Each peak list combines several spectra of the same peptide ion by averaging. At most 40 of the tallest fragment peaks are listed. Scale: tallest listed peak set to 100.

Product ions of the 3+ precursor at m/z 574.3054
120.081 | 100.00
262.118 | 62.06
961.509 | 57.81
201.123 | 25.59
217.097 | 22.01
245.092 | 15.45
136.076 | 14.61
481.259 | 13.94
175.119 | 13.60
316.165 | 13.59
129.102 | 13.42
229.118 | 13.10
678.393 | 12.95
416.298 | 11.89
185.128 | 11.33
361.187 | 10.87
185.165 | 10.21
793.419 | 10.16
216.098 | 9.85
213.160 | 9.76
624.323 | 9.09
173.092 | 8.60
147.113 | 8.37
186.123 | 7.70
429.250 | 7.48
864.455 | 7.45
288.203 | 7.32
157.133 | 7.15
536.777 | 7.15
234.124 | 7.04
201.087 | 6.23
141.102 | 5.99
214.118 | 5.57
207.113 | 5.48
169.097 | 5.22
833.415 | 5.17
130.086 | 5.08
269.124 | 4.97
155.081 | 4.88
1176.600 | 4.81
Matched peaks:
147.113,y(1) +K
416.298,y(3) +RI
678.393,y(5) +FD
793.419,y(6) +D
864.455,y(7) +A
961.509,y(8) +P
481.259,y(8) 2+
1176.600,y(10) +SQ
624.323,y(11) 2+ +A
262.118,b(2) +FN
361.187,b(3) +V
129.102,y(1)-H2O
130.086,y(1)-NH3
536.777,y(9)-NH3 2+
245.092,b(2)-NH3
234.124,a(2)
141.102,internal PA-CO
157.133,internal LA-CO
169.097,internal PA
185.128,internal LA
185.165,internal VL-CO
186.123,internal NV-CO
213.160,internal VL
214.118,internal NV
216.098,internal SQ
120.081,Imm-F
Best match: FNVLASQPADFDRIK (prob. 0.99)
Elemental formula: C78H121N21O23; Theoretical neutral mass: 1719.8944 Da; Explained intensity: 74%; Backbone bonds with an ion: 10 of 14; Source protein: Ribose import binding protein RbsB (rbsB, P02925); Residues: 179-193; Organism: Escherichia coli; Stretches of unproven order: F1-N2, S6-Q7, F11-D12, R13-I14

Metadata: The sample comes from Escherichia coli. Fragmentation was carried out by HCD.